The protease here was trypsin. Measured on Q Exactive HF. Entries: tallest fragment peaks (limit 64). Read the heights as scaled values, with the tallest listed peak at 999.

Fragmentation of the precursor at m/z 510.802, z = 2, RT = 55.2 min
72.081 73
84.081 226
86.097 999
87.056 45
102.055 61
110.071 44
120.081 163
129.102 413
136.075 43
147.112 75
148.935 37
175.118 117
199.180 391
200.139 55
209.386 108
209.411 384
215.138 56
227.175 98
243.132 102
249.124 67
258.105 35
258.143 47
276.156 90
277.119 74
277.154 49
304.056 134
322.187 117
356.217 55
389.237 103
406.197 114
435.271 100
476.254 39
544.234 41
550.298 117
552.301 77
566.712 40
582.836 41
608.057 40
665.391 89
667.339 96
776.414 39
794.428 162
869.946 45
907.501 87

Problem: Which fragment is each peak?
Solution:
Imm-K-NH3: 84.081
Imm-L/I: 86.097
Imm-E: 102.055
y1-H2O: 129.102
Imm-Y: 136.075
y1: 147.112
a2: 199.180
LE-CO internal: 215.138
b2: 227.175
LE internal: 243.132
y2-H2O: 258.143
y2: 276.156
IY internal: 277.154
b3: 356.217
y3: 389.237
EIY internal: 406.197
y4: 552.301
y5: 665.391
y6-H2O: 776.414
y6: 794.428
y7: 907.501

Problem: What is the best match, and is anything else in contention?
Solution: ILEIYIEK, 99%